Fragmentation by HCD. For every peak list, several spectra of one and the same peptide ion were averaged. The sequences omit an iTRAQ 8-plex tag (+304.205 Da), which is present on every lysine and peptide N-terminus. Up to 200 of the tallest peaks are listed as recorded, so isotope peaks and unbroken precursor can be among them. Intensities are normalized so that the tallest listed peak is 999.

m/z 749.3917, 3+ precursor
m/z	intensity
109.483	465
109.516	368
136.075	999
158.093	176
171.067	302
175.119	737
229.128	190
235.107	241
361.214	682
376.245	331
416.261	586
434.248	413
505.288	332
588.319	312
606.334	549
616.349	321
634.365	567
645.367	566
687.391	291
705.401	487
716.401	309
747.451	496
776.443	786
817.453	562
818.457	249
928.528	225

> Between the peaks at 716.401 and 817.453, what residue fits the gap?
They sit 101.052 apart, and that matches threonine (T) (residue mass 101.048).

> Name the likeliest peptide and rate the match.
AETVAYEDFVTAGSIAAAR, probability 99%

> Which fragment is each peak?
[(136.075, "immonium Y"), (158.093, "y1-NH3"), (175.119, "y1"), (229.128, "y2-NH3"), (235.107, "internal AY"), (376.245, "b1"), (505.288, "b2"), (588.319, "b3-H2O"), (606.334, "b3"), (645.367, "y7"), (687.391, "b4-H2O"), (705.401, "b4"), (716.401, "y8"), (776.443, "b5"), (817.453, "y9"), (818.457, "y9 iso1")]

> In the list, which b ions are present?
b1, b2, b3, b4 and b5.